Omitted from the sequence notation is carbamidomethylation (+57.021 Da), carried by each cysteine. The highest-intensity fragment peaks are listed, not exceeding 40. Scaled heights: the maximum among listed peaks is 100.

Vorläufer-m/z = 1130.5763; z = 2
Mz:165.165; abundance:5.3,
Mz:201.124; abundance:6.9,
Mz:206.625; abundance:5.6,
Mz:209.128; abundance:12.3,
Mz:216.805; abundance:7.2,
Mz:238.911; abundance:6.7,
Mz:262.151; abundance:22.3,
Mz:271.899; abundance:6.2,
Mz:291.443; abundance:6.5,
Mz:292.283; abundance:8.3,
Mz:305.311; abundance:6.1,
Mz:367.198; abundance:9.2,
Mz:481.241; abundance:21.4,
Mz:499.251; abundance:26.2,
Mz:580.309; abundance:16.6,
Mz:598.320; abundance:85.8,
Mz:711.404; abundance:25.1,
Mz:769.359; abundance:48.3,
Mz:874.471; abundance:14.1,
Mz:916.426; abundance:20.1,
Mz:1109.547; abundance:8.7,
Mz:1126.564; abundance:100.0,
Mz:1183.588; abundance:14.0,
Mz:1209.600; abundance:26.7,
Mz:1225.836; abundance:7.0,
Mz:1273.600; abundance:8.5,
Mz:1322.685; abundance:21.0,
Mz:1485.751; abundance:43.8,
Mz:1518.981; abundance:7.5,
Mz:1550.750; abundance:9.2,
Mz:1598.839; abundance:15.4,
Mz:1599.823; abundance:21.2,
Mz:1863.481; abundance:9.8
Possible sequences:
* [Acetyl]-ALGTNVIYLM[Oxidation]PIFPHGTDSR | weak
Observed mass: 2259.138 Da
Ions assigned:
- b(2)-H2O+, 209.128
- y(2)+, 262.151
- b(4)-H2O+, 367.198
- b(5)-H2O+, 481.241
- b(5)+, 499.251
- b(6)-H2O+, 580.309
- b(6)+, 598.320
- b(7)+, 711.404
- y(7)+, 769.359
- b(8)+, 874.471
- y(8)+, 916.426
- y(10)-NH3+, 1109.547
- y(10)+, 1126.564
- y(11)-CH4SO+, 1209.600
- y(11)+, 1273.600
- y(12)-CH4SO+, 1322.685
- y(13)-CH4SO+, 1485.751
- y(14)-CH4SO+, 1598.839

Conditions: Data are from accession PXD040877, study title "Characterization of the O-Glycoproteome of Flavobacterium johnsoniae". Organism: Flavobacterium johnsoniae UW101. Sample details: strain: UW101; extract: SDS-PAGE gel bands, trypsin digest. The digesting enzyme was trypsin. The experiment used Orbitrap Fusion Lumos as its mass spectrometer.